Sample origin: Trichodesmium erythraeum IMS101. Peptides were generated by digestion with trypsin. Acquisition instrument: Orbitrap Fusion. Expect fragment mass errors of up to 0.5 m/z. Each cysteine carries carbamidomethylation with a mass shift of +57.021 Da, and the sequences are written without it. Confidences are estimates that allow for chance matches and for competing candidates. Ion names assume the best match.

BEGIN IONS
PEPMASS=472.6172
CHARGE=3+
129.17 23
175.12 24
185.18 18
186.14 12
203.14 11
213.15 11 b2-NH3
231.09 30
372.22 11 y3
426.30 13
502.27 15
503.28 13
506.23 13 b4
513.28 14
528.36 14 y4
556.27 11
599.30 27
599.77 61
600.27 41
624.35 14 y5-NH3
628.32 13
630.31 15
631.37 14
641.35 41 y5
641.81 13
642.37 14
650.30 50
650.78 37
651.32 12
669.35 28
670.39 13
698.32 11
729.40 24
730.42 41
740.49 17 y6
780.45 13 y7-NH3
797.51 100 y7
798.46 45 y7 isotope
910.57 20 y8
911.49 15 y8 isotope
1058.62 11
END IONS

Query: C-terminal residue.
Residue: lysine (K).

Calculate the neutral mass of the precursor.
The value is 1414.830 Da, the product of (m/z − 1.00728) and 3.

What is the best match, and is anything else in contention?
KTEFIGVIRPQK
Confidence: secure

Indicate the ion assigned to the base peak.
m/z 797.51 is assigned as y7, that is, the last 7 residues (GVIRPQK), charge 1+.